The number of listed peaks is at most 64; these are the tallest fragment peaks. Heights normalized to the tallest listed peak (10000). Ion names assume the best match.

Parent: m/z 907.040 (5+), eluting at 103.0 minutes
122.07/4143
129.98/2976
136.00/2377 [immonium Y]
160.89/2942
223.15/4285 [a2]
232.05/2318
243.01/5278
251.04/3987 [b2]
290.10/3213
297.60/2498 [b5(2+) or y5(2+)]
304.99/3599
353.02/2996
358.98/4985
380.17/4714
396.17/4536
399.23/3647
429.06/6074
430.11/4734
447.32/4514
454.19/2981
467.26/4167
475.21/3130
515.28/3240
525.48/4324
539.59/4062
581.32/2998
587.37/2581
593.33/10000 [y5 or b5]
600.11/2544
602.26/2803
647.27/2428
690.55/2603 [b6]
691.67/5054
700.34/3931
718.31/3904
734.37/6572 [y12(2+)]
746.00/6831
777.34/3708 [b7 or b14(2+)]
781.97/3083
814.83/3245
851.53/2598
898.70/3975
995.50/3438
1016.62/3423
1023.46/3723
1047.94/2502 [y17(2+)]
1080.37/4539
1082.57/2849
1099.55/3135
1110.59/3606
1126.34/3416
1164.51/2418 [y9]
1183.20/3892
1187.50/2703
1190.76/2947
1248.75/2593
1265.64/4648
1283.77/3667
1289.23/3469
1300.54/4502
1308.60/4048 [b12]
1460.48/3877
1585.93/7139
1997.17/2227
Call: HLIQTPSGC(cam)GEQNMIGMTPTVIAVHYLDSTDQWEKFGLEK
Conf.: 0.90
Other contenders: none found
Elemental formula: C199H308N52O63S3
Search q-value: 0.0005
Organism: Bos taurus
Stretches of unproven order: H1-L2, I3-P6, S7-Q12, N13-A23, V24-D28, S29-D31, Q32-K40

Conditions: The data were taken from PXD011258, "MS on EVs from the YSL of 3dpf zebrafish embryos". The sample comes from Danio rerio. The digesting enzyme was trypsin. The instrument in this experiment was LTQ Orbitrap; ions were fragmented by HCD. MS2 resolution: low (0.5 m/z tolerance).